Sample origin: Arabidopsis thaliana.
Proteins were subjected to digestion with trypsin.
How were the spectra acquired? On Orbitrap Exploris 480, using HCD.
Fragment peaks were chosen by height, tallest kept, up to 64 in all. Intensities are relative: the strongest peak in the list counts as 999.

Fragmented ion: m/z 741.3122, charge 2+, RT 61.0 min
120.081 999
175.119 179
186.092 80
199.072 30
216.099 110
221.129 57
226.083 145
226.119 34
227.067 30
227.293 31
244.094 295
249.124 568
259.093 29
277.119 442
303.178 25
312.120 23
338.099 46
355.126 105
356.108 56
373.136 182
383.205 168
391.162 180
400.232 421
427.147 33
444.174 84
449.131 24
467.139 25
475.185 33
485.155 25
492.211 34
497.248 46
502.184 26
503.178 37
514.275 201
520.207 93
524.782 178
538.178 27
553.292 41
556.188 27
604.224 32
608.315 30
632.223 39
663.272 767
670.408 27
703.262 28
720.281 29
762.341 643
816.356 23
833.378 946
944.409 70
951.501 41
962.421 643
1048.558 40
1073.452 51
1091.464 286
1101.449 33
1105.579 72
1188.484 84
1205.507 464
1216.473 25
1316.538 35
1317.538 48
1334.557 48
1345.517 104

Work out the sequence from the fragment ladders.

In neutral form, the 2+ precursor at m/z 741.3122 has a mass of 1480.610 Da.

The y series is read from the C-terminus and starts from water plus a proton (19.018):
y1 175.119: +156.101 = R
y2 303.178: +128.059 = Q
y3 400.232: +97.054 = P
y4 514.275: +114.043 = N
y5 663.272: +148.997 = C(+45.99)
y6 762.341: +99.069 = V
y7 833.378: +71.037 = A
y8 962.421: +129.043 = E
y9 1091.464: +129.043 = E
y10 1205.507: +114.043 = N
y11 1334.557: +129.050 = E
Delta mass, final y ion to intact peptide (MH+): 147.06 = F

Reading the b ions from the N-terminus, with a proton (1.007) as the start:
b2 277.119: +276.112 = perhaps E + F (order unknown)
b3 391.162: +114.043 = N
b4 520.207: +129.045 = E
b6 720.281: +200.074 = perhaps A + E (order unknown)

FENEEAVC[Methylthio]NPQR matches; calculated mass 1480.607 Da.

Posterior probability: 99%
Annotated peaks:
* 120.081 = Imm-F
* 833.378 = y7+
* 663.272 = y5+
* 762.341 = y6+
* 962.421 = y8+
* 249.124 = a2+
* 1205.507 = y10+
* 277.119 = b2+
* 400.232 = y3+
* 244.094 = int EN
* 1091.464 = y9+
* 514.275 = y4+
* 373.136 = int ENE
* 391.162 = b3+
* 175.119 = y1+
* 383.205 = y3-NH3+
* 226.083 = int EN-H2O
* 216.099 = int EN-CO
* 355.126 = int ENE-H2O
* 520.207 = b4+
* 444.174 = int NEEA
* 1188.484 = y10-NH3+
* 944.409 = y8-H2O+
* 1073.452 = y9-H2O+
* 1317.538 = y11-H2O+ iso1
* 1334.557 = y11+
* 497.248 = y4-NH3+
* 632.223 = b5-NH3+
* 503.178 = b4-NH3+
* 1316.538 = y11-H2O+
* 492.211 = a4+
* 226.119 = int PQ
* 259.093 = int EE
* 720.281 = b6+
* 703.262 = b6-NH3+
* 303.178 = y2+
* 816.356 = y7-NH3+